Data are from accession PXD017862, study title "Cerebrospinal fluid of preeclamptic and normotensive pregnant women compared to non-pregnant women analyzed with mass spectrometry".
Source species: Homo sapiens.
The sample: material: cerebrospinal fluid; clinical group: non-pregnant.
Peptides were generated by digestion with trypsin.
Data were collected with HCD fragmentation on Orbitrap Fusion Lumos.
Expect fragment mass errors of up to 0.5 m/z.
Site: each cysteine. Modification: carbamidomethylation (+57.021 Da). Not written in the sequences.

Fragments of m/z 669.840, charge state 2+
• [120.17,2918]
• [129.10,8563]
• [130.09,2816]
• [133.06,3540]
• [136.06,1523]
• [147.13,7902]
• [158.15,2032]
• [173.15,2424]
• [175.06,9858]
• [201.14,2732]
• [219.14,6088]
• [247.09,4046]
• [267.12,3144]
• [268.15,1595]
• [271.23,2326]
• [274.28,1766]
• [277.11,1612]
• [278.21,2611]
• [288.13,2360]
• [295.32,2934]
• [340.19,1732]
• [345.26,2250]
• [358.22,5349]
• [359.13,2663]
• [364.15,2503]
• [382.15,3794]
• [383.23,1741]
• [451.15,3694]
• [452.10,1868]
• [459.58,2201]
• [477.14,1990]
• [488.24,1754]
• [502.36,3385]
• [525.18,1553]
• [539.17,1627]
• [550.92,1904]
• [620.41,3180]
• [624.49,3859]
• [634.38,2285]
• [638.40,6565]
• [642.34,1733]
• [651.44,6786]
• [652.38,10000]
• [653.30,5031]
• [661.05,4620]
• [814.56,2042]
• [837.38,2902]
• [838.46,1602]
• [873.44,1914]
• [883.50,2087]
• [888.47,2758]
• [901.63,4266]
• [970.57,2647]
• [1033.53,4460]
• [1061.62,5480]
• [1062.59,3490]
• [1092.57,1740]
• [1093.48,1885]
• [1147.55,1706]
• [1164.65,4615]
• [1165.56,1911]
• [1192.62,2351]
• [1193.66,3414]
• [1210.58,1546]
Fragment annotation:
147.13  y1 +K
278.21  y2 +M
525.18  y4 +SC
837.38  y7 +PTN
1092.57  y9 +VR
620.41  y10++ +F
247.09  b2 +VF
502.36  b4 +VR
814.56  b7 +PTN
901.63  b8 +S
1061.62  b9 +C
1192.62  b10 +M
129.10  y1-H2O
883.50  b8-H2O
219.14  a2
661.05  parent-H2O++
120.17  imm(F)
838.46  y7 13C
1062.59  b9 13C
Peptide matches:
  VFVRPTNSCMK	0.99
PTMs: only the fixed ones
Chemical formula: C57H95N17O16S2
Monoisotopic mass: 1337.6584 Da
Share of listed intensity explained: 34%
Bonds covered: 7 of 10
Protein: Ephrin-A5 (EFNA5, P52803)
Species: Homo sapiens
Neutral mass: 1337.665 Da
Stretches of unproven order: V3-R4, P5-N7